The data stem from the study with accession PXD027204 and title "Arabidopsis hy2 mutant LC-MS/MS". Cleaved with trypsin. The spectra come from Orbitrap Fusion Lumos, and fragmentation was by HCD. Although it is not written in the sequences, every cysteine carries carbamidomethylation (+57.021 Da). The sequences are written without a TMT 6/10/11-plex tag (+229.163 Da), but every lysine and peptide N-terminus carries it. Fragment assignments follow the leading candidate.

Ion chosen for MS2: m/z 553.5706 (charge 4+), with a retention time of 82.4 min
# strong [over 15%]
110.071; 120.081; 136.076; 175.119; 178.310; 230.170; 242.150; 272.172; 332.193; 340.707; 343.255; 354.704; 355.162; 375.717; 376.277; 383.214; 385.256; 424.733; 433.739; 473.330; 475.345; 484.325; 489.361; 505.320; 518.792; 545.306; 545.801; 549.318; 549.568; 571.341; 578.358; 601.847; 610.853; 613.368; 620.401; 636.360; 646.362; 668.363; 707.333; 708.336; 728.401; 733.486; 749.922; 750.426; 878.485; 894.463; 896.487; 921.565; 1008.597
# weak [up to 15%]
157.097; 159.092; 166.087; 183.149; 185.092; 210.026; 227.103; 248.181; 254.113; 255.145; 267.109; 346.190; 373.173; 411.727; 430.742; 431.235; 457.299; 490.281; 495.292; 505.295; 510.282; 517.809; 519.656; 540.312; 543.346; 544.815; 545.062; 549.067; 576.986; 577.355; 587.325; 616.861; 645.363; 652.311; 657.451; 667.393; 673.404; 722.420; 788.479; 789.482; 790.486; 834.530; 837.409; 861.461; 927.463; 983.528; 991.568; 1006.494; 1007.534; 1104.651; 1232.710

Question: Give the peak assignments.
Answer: 110.071 imm H | 175.119 y(1) | 230.170 whole tag | 242.150 internal LQ | 255.145 y(2)-NH3 | 267.109 internal HE | 272.172 y(2) | 343.255 b(1) | 346.190 b(4)-NH3++ | 354.704 b(4)++ | 375.717 y(6)++ | 383.214 b(5)++ | 385.256 y(3) | 424.733 b(6)-H2O++ | 430.742 y(7)-H2O++ | 431.235 y(7)-NH3++ | 433.739 b(6)++ | 457.299 b(2) | 484.325 y(4) | 490.281 b(7)++ | 510.282 b(8)-NH3++ | 518.792 b(8)++ | 543.346 a(3) | 545.306 b(9)-H2O++ | 545.801 b(9)-NH3++ | 549.067 prec-H2O++++ | 549.318 prec-NH3++++ | 549.568 prec-NH3++++ isotope | 571.341 b(3) | 601.847 b(10)-H2O++ | 610.853 b(10)++ | 613.368 y(5) | 616.861 y(11)++ | 667.393 b(11)++ | 673.404 y(12)++ | 722.420 b(12)-H2O++ | 750.426 y(6) | 861.461 y(7)-NH3 | 878.485 y(7) | 991.568 y(8) | 1104.651 y(9) | 1232.710 y(11)

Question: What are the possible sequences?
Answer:
#1 LNNHGTLGALLQHEVLPR 0.99

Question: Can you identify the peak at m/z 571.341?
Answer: That's b(3) at m/z 571.341, in other words the first 3 residues (LNN), charge 1+.

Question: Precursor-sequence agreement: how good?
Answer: Using the theoretical m/z of 553.5694, one obtains an error of +2.1 ppm.